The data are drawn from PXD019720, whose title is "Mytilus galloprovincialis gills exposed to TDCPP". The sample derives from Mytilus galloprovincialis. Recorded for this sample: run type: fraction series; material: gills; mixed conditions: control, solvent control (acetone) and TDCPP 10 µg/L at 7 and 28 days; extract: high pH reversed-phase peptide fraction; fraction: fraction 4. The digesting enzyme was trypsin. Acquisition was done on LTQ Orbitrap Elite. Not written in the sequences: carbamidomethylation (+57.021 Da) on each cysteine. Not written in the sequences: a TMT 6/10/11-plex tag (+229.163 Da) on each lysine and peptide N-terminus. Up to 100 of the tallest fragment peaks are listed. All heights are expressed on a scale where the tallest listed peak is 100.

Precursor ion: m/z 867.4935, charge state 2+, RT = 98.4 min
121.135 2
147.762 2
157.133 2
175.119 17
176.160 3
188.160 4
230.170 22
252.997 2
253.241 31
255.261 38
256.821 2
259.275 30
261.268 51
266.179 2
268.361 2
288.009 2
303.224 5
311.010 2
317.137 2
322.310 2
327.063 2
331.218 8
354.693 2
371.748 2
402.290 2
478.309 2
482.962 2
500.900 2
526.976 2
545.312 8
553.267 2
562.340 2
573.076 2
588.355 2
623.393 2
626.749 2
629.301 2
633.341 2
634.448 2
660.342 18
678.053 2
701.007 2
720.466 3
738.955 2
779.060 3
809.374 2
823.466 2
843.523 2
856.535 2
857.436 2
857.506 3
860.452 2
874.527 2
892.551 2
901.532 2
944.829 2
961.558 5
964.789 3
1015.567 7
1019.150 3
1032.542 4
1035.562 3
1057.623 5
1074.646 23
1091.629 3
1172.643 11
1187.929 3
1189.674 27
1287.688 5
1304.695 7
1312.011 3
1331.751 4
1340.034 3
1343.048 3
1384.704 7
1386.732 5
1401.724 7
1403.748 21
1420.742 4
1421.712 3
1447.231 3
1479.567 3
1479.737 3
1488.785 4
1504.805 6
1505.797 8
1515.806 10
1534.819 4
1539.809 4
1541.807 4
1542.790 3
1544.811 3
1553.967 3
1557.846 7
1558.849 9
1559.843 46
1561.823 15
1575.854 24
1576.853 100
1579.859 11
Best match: TVDDLSNKIDR (secure, 99%)
Calculated mass: 1732.9725 Da
Precursor error: -0.0 ppm
Share of listed intensity explained: 32%
Bonds covered: 8 of 10
Observed mass: 1732.972 Da
Peak labels:
y1: 175.119
tag ion: 230.170
a1: 303.224
b1: 331.218
a2: 402.290
b3: 545.312
b4: 660.342
y5-H2O: 856.535
y5-NH3: 857.506
b6: 860.452
y5: 874.527
y6: 961.558
y7-NH3: 1057.623
y7: 1074.646
y8-NH3: 1172.643
y8: 1189.674
y9-NH3: 1287.688
y9: 1304.695
b8: 1331.751
y10-NH3: 1386.732
y10: 1403.748
b10: 1559.843